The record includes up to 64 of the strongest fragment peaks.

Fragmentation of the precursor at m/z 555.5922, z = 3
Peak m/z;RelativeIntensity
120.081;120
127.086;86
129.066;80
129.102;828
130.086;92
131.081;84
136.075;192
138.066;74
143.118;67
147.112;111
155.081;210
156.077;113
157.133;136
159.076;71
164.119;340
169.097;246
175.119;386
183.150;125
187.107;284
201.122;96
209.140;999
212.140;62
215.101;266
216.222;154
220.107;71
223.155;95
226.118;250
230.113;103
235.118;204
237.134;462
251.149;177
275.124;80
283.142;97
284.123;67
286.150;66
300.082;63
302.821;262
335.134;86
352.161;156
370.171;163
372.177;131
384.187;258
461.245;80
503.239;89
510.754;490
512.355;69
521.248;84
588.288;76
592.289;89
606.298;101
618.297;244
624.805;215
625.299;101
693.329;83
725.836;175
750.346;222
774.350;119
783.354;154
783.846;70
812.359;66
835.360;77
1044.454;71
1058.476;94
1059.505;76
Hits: {"VDSDLDNRGTMGTQR": "99%"}
Formula: C64H109N23O27S | Calculated mass: 1663.7584 Da | Error: -2.2 ppm | Backbone bonds with an ion: 9 of 14 | Neutral mass: 1663.755 Da
Marked peaks: 510.754 (y(9)++), 175.119 (y(1)+), 187.107 (a(2)+), 215.101 (b(2)+), 750.346 (y(7)+), 624.805 (y(11)++), 725.836 (y(13)++), 783.354 (y(14)++), 774.350 (y(14)-H2O++), 592.289 (y(5)+), 693.329 (y(6)+), 461.245 (y(4)+), 284.123 (b(3)-H2O+), 286.150 (y(2)-NH3+)

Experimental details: Cleaved with trypsin. Run on Q Exactive HF.